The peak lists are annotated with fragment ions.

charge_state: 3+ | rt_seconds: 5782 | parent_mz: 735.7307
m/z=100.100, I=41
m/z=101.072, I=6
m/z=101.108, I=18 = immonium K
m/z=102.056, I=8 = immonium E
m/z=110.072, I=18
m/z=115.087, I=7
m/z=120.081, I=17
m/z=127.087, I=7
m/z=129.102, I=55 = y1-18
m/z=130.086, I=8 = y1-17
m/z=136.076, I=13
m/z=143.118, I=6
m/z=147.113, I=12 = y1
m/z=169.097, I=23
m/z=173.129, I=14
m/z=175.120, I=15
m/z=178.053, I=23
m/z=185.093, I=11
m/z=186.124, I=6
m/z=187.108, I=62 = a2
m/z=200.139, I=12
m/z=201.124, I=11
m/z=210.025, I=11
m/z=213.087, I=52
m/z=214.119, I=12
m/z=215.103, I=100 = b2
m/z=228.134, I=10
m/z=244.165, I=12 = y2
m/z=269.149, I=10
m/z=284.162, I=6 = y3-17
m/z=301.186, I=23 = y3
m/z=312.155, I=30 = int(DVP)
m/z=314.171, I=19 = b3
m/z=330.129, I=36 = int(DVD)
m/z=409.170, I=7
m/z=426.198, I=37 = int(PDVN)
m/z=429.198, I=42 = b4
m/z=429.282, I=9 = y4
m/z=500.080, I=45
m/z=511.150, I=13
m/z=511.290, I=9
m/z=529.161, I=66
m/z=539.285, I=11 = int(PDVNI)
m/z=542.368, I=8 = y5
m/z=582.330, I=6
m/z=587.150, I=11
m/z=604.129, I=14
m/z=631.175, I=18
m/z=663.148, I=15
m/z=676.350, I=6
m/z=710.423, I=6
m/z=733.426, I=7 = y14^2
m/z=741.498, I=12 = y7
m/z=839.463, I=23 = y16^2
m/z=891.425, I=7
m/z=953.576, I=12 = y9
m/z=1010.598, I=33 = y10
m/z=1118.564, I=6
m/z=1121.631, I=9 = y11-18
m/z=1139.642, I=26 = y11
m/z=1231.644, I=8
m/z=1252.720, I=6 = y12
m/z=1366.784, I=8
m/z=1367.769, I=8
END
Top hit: VDVDVPDVNIEGPDAKLKGPK
How sure: firm
Close rivals: none close
Modified residues: none; Mass error: +0.6 ppm; Intensity explained: 52%; Backbone bonds with an ion: 15 of 20; Order not shown by the fragments: V1-D2, P6-D7, V8-N9, P13-D14, A15-K16

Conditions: Taxon: Homo sapiens. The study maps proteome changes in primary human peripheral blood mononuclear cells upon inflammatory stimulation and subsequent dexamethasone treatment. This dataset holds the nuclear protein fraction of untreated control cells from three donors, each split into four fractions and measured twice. Sample conditions: material: peripheral blood mononuclear cells; treatment: untreated control; extract: nuclear proteins; method: Q Exactive LC-MS/MS. Digestion enzyme: trypsin. The fragments were produced by HCD.